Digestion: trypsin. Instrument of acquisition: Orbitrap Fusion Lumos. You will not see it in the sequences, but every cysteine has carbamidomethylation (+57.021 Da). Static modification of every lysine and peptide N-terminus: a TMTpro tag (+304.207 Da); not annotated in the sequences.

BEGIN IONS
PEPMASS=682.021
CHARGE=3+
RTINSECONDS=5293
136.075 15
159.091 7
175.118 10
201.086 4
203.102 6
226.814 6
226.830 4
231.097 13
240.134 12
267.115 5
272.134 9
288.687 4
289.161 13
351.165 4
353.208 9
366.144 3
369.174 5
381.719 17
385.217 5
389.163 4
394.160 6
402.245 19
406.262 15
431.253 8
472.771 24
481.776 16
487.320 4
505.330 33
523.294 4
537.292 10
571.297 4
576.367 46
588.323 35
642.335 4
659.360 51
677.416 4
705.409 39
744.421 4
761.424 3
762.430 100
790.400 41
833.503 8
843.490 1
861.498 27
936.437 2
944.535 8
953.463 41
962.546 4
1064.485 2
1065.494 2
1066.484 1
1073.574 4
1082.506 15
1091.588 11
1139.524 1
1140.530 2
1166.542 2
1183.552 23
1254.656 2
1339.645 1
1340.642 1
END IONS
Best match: TVAEGVTEYMAWLNR
ID confidence: 99%
Alternative assignments: none close
PTMs: only the fixed ones | Elemental formula: C85[13C]7H143N21[15N]2O27S | Theoretical neutral mass: 2043.0420 Da | Explained intensity: 82% | Bonds covered: 14 of 14 | Residues whose order the peaks leave open: none
Ion assignments:
- 762.430: b5
- 659.360: y5
- 576.367: b3
- 790.400: y6
- 953.463: y7
- 705.409: b4
- 588.323: y4
- 505.330: b2
- 861.498: b6
- 1183.552: y9
- 402.245: y3
- 136.075: Y immonium
- 1082.506: y8
- 406.262: b1
- 289.161: y2
- 231.097: int TE
- 1091.588: b8
- 175.118: y1
- 272.134: y2-NH3
- 944.535: b7-H2O
- 833.503: a6
- 159.091: W immonium
- 203.102: int TE-CO
- 394.160: int TEY
- 385.217: y3-NH3
- 571.297: y4-NH3
- 201.086: int AE
- 642.335: y5-NH3
- 962.546: b7
- 487.320: b2-H2O
- 1073.574: b8-H2O
- 389.163: int MAW
- 744.421: b5-H2O
- 677.416: a4
- 366.144: int YMA
- 936.437: y7-NH3
- 1254.656: b9
- 1340.642: y11 iso1
- 1339.645: y11
- 843.490: b6-H2O